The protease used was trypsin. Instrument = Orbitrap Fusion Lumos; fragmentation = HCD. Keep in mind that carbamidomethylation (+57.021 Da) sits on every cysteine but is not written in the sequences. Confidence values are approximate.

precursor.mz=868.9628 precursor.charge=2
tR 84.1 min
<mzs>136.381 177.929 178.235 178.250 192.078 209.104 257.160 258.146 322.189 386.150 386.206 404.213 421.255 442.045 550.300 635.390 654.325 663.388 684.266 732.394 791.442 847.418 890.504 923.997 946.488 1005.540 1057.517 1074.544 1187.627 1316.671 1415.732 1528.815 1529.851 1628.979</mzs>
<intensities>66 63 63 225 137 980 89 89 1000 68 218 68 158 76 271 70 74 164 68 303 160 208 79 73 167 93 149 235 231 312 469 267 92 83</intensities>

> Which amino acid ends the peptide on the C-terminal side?
Lysine, K.

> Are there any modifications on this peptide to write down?
Yes, deamidation on N9.

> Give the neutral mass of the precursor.
1735.911 Da, which is the difference m/z − 1.00728 multiplied by 2.

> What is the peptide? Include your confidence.
AHLVEIQVN(+0.98)GGTIEQK
Confidence: 99%
Competing matches: nothing close

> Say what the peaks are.
404.213 [y3 +EQK] | 732.394 [y7] | 847.418 [y8 +N(+0.98)] | 946.488 [y9 +V] | 1074.544 [y10 +Q] | 1187.627 [y11 +I] | 1316.671 [y12 +E] | 1415.732 [y13 +V] | 1528.815 [y14 +L] | 209.104 [b2 +AH] | 322.189 [b3 +L] | 421.255 [b4 +V] | 550.300 [b5 +E] | 663.388 [b6 +I] | 791.442 [b7 +Q] | 890.504 [b8 +V] | 1005.540 [b9 +N(+0.98)] | 257.160 [y2-H2O] | 258.146 [y2-NH3] | 386.206 [y3-H2O] | 1057.517 [y10-NH3] | 635.390 [a6]